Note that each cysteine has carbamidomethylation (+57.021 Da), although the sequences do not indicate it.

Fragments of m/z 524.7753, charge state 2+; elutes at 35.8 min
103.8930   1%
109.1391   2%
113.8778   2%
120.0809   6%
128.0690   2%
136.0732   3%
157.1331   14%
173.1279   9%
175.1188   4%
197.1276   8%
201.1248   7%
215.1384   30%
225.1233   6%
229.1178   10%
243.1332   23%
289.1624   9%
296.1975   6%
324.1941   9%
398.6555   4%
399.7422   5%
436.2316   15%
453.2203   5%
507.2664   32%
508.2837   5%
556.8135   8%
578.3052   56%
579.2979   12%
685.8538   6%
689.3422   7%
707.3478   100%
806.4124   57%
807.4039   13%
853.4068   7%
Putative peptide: ELVEAAFNR
Confidence: 99%
Other contenders: nothing close
PTMs: none
Formula: C46H73N13O15
Calculated monoisotopic mass: 1047.5349 Da
Precursor mass error: +1.1 ppm
Cleavages seen: 7 of 8
Source protein: LD07294p (Tap42, Q9VJZ5)
Protein positions: 144-152
Residues whose order the peaks leave open: E1-L2
Marked peaks: 120.0809 is immonium F, 175.1188 is y1, 201.1248 is VE-CO internal, 215.1384 is a2, 225.1233 is b2-H2O, 229.1178 is VE internal, 243.1332 is b2, 289.1624 is y2, 324.1941 is b3-H2O, 436.2316 is y3, 507.2664 is y4, 578.3052 is y5, 689.3422 is y6-H2O, 707.3478 is y6, 806.4124 is y7

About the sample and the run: Material from Drosophila melanogaster was analysed. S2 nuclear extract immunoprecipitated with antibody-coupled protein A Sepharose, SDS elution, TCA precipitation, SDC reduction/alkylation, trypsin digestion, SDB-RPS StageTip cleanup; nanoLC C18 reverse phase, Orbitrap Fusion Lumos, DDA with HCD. Sample conditions: strain: S2 cells; material: nuclear extract; extract: immunoprecipitation eluate. Protein cleavage by trypsin. These spectra were measured on Orbitrap Fusion Lumos.